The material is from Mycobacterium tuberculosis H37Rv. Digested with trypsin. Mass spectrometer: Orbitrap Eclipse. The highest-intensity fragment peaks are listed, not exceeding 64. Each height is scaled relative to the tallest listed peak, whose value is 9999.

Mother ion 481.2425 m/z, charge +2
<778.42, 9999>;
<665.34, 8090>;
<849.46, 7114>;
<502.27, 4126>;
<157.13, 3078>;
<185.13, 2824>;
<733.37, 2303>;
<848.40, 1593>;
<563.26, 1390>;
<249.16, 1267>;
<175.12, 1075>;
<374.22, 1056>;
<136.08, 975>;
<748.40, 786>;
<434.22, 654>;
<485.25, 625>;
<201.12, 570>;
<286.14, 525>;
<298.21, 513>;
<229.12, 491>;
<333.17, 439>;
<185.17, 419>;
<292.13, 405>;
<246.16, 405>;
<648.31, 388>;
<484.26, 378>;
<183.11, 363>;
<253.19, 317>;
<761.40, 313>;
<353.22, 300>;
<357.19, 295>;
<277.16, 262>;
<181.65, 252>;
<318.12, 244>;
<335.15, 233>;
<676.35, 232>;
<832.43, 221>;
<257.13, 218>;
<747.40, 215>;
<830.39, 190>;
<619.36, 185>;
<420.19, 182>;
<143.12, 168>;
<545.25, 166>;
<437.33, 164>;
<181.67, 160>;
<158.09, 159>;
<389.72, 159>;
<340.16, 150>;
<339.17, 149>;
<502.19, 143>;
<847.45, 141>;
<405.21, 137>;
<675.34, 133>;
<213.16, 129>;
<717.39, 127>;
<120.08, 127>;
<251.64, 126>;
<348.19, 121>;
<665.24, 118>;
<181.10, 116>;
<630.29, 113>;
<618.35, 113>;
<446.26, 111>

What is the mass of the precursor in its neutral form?
960.470 Da, the result of (m/z minus 1.00728) times 2.

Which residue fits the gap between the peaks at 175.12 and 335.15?
Gap: 160.03 | Match: cysteine (C) with carbamidomethylation | Residue mass: 160.03

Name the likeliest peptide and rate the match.
LDGLEVC[+57.0215]R
Assignment confidence: secure, 99%

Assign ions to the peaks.
- 175.12: y1
- 335.15: y2
- 434.22: y3
- 563.26: y4
- 676.35: y5
- 733.37: y6
- 848.40: y7
- 229.12: b2
- 286.14: b3
- 158.09: y1-NH3
- 318.12: y2-NH3
- 545.25: y4-H2O
- 830.39: y7-H2O
- 201.12: a2
Looks chimeric with: IALYQQAR [z=2] - b2 185.13, y2 246.16, b3 298.21, y3 374.22, y4 502.27, y5 665.34, b6 717.39, y6 778.42, y7 849.46